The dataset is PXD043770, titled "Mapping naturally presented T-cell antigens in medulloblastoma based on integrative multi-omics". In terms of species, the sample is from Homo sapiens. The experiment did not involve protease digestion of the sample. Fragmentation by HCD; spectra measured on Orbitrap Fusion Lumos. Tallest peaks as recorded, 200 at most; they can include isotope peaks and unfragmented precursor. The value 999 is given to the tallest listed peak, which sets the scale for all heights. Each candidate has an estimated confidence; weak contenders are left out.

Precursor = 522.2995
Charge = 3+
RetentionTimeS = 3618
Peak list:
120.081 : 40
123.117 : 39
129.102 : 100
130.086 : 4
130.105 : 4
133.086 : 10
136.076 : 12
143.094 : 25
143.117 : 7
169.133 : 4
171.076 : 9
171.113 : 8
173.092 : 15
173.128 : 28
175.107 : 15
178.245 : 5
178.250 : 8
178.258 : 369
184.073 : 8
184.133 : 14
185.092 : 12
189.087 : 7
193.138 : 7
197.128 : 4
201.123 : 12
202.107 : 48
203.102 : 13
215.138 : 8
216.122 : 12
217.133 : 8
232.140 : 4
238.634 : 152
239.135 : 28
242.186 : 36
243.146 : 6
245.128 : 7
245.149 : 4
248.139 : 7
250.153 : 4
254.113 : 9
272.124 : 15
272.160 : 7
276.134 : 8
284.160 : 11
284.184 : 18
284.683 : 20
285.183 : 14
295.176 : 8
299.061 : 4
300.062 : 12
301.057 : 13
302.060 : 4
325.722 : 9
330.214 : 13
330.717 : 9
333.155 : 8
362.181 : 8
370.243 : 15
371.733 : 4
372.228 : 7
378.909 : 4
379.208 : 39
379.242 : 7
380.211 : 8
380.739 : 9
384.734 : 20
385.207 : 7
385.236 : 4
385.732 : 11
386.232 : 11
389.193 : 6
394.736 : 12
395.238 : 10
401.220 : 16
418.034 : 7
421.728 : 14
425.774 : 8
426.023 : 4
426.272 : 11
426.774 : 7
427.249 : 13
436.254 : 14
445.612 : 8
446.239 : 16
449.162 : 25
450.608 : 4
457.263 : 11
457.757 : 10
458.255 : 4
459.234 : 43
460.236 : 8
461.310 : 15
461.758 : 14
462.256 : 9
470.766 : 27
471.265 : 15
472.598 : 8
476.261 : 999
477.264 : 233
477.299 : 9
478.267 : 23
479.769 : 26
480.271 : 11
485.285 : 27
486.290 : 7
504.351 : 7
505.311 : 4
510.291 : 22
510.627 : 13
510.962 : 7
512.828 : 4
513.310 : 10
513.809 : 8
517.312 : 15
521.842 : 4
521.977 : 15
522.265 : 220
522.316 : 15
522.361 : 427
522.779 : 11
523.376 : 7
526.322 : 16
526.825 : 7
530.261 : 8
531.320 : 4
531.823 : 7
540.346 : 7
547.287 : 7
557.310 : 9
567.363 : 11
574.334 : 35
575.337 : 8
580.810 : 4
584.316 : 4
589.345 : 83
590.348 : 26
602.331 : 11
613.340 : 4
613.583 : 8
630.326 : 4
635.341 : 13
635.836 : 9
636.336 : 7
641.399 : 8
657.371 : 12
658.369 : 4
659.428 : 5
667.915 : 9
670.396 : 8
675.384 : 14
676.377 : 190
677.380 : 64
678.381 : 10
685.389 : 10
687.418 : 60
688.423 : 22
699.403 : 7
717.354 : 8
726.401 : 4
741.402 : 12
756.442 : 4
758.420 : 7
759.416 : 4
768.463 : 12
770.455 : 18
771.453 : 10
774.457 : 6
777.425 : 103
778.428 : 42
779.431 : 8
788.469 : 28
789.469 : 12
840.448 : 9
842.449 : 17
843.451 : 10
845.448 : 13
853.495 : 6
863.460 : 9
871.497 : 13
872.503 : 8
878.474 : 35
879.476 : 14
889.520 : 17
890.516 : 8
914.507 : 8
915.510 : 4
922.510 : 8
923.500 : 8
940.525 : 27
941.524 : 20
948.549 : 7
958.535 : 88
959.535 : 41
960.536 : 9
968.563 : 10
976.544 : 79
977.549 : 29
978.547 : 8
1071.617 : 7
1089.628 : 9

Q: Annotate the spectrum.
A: 120.081: immonium F, 143.117: GL-CO internal, 171.076: TS-H2O internal, 171.113: GL internal, 173.128: SI-CO internal, 175.107: TT-CO internal, 185.092: TT-H2O internal, 189.087: TS internal, 197.128: LT-H2O internal, 201.123: SI internal, 203.102: TT internal, 215.138: LT internal, 217.133: PF-CO internal, 232.140: y2, 238.634: y4^2, 239.135: y4^2+i, 242.186: b2, 245.128: PF internal, 248.139: QF-CO internal, 250.153: b4-H2O^2, 272.160: GLT internal, 276.134: QF internal, 295.176: y5^2, 333.155: QFG internal, 362.181: y3-NH3, 370.243: b3, 379.208: y3, 380.211: y3+i, 385.732: b7-H2O^2, 394.736: b7^2, 395.238: b7^2+i, 436.254: b8-H2O^2, 446.239: QFGL internal, 459.234: y4-NH3, 460.236: y4-NH3+i, 476.261: y4, 477.264: y4+i, 478.267: y4+2i, 479.769: b9-H2O^2, 480.271: b9-H2O^2+i, 517.312: b4, 557.310: b5-NH3, 574.334: b5, 575.337: b5+i, 589.345: y5, 590.348: y5+i, 659.428: a6, 670.396: b6-NH3, 676.377: y6, 677.380: y6+i, 678.381: y6+2i, 687.418: b6, 688.423: b6+i, 726.401: y13^2, 770.455: b7-H2O, 771.453: b7-H2O+i, 777.425: y7, 778.428: y7+i, 779.431: y7+2i, 788.469: b7, 789.469: b7+i, 871.497: b8-H2O, 872.503: b8-H2O+i, 878.474: y8, 879.476: y8+i, 889.520: b8, 890.516: b8+i, 948.549: a9, 958.535: b9-H2O, 959.535: b9-H2O+i, 960.536: b9-H2O+2i, 976.544: b9, 977.549: b9+i, 978.547: b9+2i, 1071.617: b10-H2O, 1089.628: b10

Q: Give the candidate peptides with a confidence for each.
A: LKQFGLTTSIPFRG
Chance of being right: 99%

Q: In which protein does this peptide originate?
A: Laminin subunit alpha-2 (LAMA2, P24043), residues 3073 to 3086.

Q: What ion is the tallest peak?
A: m/z 476.261 is labelled y4, which refers to the last 4 residues (PFRG), charge 1+.

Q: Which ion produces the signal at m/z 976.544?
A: m/z 976.544 corresponds to b9, i.e. the first 9 residues (LKQFGLTTS), charge 1+.

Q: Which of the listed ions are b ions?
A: b2, b3, b4, b5, b6, b7, b8, b9 and b10.